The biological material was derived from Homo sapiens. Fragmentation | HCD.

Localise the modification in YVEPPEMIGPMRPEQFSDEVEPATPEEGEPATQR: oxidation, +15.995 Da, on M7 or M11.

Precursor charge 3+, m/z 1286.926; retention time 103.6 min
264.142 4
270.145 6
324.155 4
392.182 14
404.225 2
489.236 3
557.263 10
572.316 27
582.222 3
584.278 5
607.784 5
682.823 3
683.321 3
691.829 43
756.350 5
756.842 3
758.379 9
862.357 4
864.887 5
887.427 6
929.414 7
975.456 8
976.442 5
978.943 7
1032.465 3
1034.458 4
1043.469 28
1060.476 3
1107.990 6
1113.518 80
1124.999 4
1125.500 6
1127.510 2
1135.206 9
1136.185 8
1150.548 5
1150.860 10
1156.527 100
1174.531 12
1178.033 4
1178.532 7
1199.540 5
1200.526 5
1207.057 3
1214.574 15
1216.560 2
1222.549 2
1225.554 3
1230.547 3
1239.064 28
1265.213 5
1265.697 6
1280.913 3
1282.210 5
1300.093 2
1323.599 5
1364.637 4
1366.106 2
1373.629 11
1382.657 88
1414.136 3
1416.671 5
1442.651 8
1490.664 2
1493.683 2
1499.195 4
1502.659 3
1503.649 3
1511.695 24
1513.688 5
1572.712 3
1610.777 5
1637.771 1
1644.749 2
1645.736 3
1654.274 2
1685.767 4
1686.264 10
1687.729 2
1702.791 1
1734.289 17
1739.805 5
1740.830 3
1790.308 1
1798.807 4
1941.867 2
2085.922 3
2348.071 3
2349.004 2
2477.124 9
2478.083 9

The site turns out to be M7: YVEPPEM[Oxidation]IGPMRPEQFSDEVEPATPEEGEPATQR. The assignment to M7 agrees with b8 at 975.456, y26 2+ at 1442.651 and y27 2+ at 1499.195, while the assignment to M11 does not.

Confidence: high, 99%
Annotation: 1156.527 y31 3+, 1382.657 y13, 1113.518 y10, 691.829 y13 2+, 1239.064 b21 2+, 572.316 y5, 1511.695 y14, 1734.289 y31 2+, 1214.574 y11, 392.182 b3, 1174.531 b20 2+, 1373.629 b24 2+, 557.263 y10 2+, 1686.264 y30 2+ M+1, 758.379 y7, 2477.124 b21, 975.456 b8, 1442.651 y26 2+, 270.145 int PAT, 1125.500 b19 2+ M+1, 887.427 y8, 607.784 y11 2+, 1416.671 b12, 756.350 y14 2+, 1610.777 y15, 1199.540 y32 3+, 584.278 int PPEM[Oxidation]I, 1739.805 y16, 1364.637 y13-H2O, 1499.195 y27 2+, 1685.767 y30 2+, 1124.999 b19 2+, 1798.807 y32 2+, 862.357 b7, 324.155 int EPP, 1280.913 parent-H2O 3+, 1032.465 b9, 683.321 y13-NH3 2+, 1414.136 y25 2+, 1572.712 y28 2+, 489.236 b4, 2348.071 b20, 1230.547 b21-NH3 2+, 1060.476 b18 2+, 682.823 y13-H2O 2+, 1493.683 y14-H2O, 1941.867 y18, 404.225 y3, 1300.093 y23 2+, 1490.664 y27-NH3 2+, 1790.308 y32-NH3 2+